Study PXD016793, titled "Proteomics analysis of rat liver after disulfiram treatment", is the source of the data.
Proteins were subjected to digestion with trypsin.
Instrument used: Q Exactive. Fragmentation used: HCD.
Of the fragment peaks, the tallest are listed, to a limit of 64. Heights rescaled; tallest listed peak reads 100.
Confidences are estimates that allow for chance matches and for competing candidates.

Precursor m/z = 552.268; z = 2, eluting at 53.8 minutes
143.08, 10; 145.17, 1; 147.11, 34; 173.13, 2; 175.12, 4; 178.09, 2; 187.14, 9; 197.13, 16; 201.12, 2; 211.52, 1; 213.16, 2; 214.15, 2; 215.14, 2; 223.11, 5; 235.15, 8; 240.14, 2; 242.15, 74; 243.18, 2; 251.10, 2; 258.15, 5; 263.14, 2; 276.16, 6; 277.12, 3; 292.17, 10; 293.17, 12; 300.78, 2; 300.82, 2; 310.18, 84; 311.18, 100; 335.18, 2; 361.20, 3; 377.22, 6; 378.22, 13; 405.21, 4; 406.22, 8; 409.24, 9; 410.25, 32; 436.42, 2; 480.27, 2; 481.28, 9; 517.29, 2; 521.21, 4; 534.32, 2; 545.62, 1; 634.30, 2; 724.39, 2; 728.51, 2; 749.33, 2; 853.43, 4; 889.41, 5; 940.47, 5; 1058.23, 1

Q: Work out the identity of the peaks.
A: 147.11 (y1 +K), 310.18 (y2 +Y), 724.39 (y6), 853.43 (y7 +E), 940.47 (y8 +S), 251.10 (b2 +YS), 292.17 (y2-H2O), 223.11 (a2)

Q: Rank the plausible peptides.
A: YSEAETLYK
How sure: 0.98
Lower-ranked matches: n/a

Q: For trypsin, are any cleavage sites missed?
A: The peptide contains none.

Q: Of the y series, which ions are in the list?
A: y1, y2, y6, y7 and y8.

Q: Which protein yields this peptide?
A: Kinesin light chain 4 (Klc4, Q5PQM2), residues 395 to 403.

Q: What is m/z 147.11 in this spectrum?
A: The annotation at m/z 147.11 is y1, which stands for the last residue (K), charge 1+.